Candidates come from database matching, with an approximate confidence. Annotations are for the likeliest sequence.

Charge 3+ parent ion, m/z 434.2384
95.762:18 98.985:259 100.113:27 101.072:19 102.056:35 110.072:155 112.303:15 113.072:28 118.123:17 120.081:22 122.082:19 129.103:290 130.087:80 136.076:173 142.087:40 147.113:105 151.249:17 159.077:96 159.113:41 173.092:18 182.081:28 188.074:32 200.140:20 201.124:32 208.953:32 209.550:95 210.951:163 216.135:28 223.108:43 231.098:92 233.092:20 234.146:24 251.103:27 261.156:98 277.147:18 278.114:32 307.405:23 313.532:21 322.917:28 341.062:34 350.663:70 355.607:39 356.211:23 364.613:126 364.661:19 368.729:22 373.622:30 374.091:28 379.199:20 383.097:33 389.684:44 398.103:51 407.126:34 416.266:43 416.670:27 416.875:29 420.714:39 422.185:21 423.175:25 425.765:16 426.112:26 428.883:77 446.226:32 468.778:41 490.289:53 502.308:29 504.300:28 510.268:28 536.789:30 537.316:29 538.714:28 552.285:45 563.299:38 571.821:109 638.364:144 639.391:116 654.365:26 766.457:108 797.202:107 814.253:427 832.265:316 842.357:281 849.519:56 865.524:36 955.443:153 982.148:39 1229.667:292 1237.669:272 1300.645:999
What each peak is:
y(1)	147.113
y(4)	537.316
y(5)	638.364
y(6)	766.457
y(7)	865.524
y(8)²⁺	490.289
y(9)²⁺	571.821
y(10)	1229.667
b(2)	159.077
y(1)-H2O	129.103
y(1)-NH3	130.087
immonium Y	136.076
Candidates, best first:
  ASYNVKTAYRK [0.99]
Molecular formula: C58H93N17O17
Calculated monoisotopic mass: 1299.6935 Da
Matched intensity: 21%
Backbone bonds with an ion: 8 of 10
Protein match: AT-rich interactive domain-containing protein 4A (ARID4A, P29374)
Measured neutral mass: 1299.693 Da
Order taken from the database: A8-R10

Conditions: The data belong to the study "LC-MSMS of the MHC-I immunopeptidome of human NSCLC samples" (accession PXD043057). The material is from Homo sapiens. Sample conditions: material: lung tumor tissue; clinical group: non-small cell lung carcinoma; extract: MHC class I immunoprecipitation (W6/32), eluted peptides. Digestion protocol: none (no protease). Spectrometer: orbitrap.